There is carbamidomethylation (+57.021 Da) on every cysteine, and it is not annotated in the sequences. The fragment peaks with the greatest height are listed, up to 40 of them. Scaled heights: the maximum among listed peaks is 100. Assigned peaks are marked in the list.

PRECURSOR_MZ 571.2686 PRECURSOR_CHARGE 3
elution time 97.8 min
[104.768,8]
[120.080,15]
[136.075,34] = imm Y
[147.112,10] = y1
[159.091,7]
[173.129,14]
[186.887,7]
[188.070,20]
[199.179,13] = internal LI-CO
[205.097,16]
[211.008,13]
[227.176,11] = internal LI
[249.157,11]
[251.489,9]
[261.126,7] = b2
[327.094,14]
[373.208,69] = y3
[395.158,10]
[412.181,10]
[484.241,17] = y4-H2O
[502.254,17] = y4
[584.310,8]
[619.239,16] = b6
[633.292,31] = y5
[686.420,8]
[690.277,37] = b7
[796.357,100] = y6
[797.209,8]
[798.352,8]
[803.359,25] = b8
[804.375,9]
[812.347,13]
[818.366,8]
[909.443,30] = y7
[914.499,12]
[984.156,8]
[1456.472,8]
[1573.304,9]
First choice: M(+15.99)IDAGDALIYMEPEK, high
Chemical formula: C74H118N16O26S2; Precursor error: -0.3 ppm; Bond coverage: 9 of 14; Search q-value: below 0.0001; Protein match: Leucine--tRNA ligase, cytoplasmic (LARS1, Q9P2J5); Location: 498-512; Taxon: Homo sapiens; Neutral mass: 1710.784 Da; Residues the ladder does not order: M1-I2, D3-D6, P13-E14

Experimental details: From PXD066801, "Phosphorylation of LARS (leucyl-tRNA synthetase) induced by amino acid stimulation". The origin of the sample is Homo sapiens. Recorded for this sample: strain: HEK293T; material: cells; genotype: overexpression of FLAG-tagged LARS; extract: anti-FLAG affinity purification, in-gel digest of LARS band. The peptides come from proteins digested with trypsin. MS used: Orbitrap Eclipse.